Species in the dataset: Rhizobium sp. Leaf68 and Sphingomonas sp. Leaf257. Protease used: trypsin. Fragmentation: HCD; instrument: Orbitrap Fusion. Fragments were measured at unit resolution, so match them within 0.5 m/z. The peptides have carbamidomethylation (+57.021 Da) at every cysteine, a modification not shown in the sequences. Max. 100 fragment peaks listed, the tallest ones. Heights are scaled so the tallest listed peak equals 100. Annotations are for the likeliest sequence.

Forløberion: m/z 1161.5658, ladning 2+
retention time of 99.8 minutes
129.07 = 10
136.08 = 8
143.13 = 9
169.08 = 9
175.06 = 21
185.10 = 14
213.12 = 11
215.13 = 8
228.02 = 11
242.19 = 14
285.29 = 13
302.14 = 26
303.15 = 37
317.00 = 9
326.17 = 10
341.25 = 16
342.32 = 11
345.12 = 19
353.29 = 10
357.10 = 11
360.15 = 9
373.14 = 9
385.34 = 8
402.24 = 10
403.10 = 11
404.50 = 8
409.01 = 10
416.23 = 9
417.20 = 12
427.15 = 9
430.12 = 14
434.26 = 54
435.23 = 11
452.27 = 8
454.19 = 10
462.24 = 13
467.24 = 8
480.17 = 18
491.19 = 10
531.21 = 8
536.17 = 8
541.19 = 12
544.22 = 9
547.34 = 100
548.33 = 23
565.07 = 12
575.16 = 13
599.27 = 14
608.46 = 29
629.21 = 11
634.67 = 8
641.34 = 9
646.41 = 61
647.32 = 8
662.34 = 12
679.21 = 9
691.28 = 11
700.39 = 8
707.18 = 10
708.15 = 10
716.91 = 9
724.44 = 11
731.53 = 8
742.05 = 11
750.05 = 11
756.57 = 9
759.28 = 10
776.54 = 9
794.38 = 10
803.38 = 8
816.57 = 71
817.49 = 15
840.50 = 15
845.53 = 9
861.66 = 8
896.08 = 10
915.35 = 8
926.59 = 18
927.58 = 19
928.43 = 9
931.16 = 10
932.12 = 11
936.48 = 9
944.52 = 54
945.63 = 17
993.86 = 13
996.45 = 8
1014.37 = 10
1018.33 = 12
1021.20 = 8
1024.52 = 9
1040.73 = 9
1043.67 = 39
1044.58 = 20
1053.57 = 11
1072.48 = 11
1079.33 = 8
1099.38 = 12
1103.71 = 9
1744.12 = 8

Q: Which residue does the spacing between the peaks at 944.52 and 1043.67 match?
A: Delta = 99.15; match: valine (V) (residue mass 99.07).

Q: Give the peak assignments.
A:
mz,ion
175.06,y1 +R
303.15,y2 +Q
434.26,y3 +M
547.34,y4 +L
646.41,y5 +V
816.57,y7 +GI
944.52,y8 +Q
1043.67,y9 +V
302.14,b3 +MGI
373.14,b4 +A
430.12,b5 +G
936.48,b9
416.23,y3-H2O
417.20,y3-NH3
926.59,y8-H2O
803.38,b8-H2O
345.12,a4
402.24,a5
136.08,immonium Y
435.23,y3 13C
548.33,y4 13C
647.32,y5 13C
817.49,y7 13C
945.63,y8 13C
1044.58,y9 13C

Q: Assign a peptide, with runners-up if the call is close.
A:
  MGIAGYNNDDDIVQGIVLMQR	0.99

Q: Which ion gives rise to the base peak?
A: Ion y4 is the peak at m/z 547.34: the last 4 residues (LMQR), charge 1+.

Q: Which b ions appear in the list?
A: b3, b4, b5 and b9.

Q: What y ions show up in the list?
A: y1, y2, y3, y4, y5, y7, y8 and y9.